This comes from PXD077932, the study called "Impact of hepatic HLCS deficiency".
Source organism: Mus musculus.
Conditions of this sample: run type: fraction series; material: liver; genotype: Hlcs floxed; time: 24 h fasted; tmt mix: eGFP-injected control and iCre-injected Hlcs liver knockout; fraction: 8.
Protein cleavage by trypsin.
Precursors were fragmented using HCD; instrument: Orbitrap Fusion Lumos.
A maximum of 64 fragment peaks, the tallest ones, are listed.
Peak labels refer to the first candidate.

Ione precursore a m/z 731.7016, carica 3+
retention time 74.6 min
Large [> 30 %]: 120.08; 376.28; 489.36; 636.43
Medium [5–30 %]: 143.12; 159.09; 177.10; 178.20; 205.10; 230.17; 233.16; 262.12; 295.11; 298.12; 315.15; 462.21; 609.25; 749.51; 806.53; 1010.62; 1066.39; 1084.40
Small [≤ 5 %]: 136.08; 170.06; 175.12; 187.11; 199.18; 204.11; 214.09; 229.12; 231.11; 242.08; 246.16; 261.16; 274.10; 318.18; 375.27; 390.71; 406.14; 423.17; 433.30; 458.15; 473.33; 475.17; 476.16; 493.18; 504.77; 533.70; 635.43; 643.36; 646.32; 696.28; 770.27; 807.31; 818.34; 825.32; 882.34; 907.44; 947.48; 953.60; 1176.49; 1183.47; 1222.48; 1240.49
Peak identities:
376.28: y1
489.36: y2
636.43: y3
749.51: y4
806.53: y5
953.60: y6
1010.62: y7
315.15: b2
462.21: b3
609.25: b4
696.28: b5
825.32: b6
882.34: b7
1084.40: b9
1183.47: b10
1240.49: b11
298.12: b2-NH3
807.31: b6-H2O
1066.39: b9-H2O
1176.49: b11-CH4SO
1222.48: b11-H2O
177.10: internal GF-CO
205.10: internal GF
233.16: internal IF-CO
261.16: internal IF
262.12: internal GFG
274.10: internal SEG
295.11: internal FM(+15.99)
318.18: internal FGI
423.17: internal QFM(+15.99)
120.08: imm(F)
159.09: imm(W)
230.17: intact tag
First choice: WQFM(+15.99)SEGSDVGFGIFLK(+229.16) (0.99)
Share of listed intensity explained: 82% | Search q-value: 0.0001 | Protein: SEC14-like protein 2 (Sec14l2, Q99J08) | Residues: 305-321 | Species: Mus musculus | Neutral mass: 2192.083 Da